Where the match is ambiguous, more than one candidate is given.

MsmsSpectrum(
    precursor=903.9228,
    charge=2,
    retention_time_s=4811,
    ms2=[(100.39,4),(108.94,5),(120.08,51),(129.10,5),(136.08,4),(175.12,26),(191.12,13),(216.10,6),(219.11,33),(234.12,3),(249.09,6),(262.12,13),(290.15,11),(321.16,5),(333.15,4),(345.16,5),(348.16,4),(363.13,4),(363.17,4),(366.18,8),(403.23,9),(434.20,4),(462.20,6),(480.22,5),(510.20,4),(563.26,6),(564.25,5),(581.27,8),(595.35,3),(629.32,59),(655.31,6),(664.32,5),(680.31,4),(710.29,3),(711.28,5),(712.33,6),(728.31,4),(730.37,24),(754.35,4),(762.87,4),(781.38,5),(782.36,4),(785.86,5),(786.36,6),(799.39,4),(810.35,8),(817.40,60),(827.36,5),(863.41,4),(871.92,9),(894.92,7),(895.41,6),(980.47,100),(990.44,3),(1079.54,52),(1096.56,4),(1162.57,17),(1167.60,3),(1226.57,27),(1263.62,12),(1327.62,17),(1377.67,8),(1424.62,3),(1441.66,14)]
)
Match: FAFNTM[Oxidation]VYSTPEIDR
Probability correct: 99%
Calculated monoisotopic mass: 1805.8294 Da
Mass error: +0.9 ppm
Share of listed intensity explained: 90%
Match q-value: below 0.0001
Order taken from the database: F1-A2, P11-E12
Explained peaks: {"y8": 980.47, "y7": 817.40, "y5": 629.32, "y9": 1079.54, "imm F": 120.08, "b2": 219.11, "y10": 1226.57, "y1": 175.12, "y6": 730.37, "y11": 1327.62, "y10-CH4SO": 1162.57, "y12": 1441.66, "int. FN": 262.12, "a2": 191.12, "y11-CH4SO": 1263.62, "y2": 290.15, "precursor-CH4SO(2+)": 871.92, "y3": 403.23, "y12-CH4SO": 1377.67, "b5": 581.27, "b7-NH3": 810.35, "b3": 366.18, "precursor-H2O(2+)": 894.92, "y12-H2O(2+)": 712.33, "y13-NH3(2+)": 786.36, "precursor-NH3(2+)": 895.41, "int. NT": 216.10, "int. NTM[Oxidation]V": 462.20, "int. TM[Oxidation]": 249.09, "b5-H2O": 563.26, "y11-H2O(2+)": 655.31, "b6-NH3": 711.28, "b5-NH3": 564.25, "y11(2+)": 664.32, "b4": 480.22, "y13-H2O(2+)": 785.86, "int. FNTM[Oxidation]": 510.20, "imm Y": 136.08, "y7-H2O": 799.39, "b6": 728.31, "int. TM[Oxidation]V": 348.16, "int. AFN": 333.15, "int. AFNT": 434.20, "int. FN-CO": 234.12, "b6-H2O": 710.29, "b8": 990.44}

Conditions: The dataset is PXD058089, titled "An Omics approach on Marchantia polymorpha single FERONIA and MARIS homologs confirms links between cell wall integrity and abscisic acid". In terms of species, the sample is from Marchantia polymorpha. Sample details: run type: fraction series; material: thallus with rhizoids; pooled conditions: Tak-1, Tak-2, Mpfer-1, Mpmri-1; extract: strong cation exchange fractionation; fraction: SCX fraction 8. Protease: trypsin. Acquisition details: instrument Q Exactive Plus, fragmentation HCD.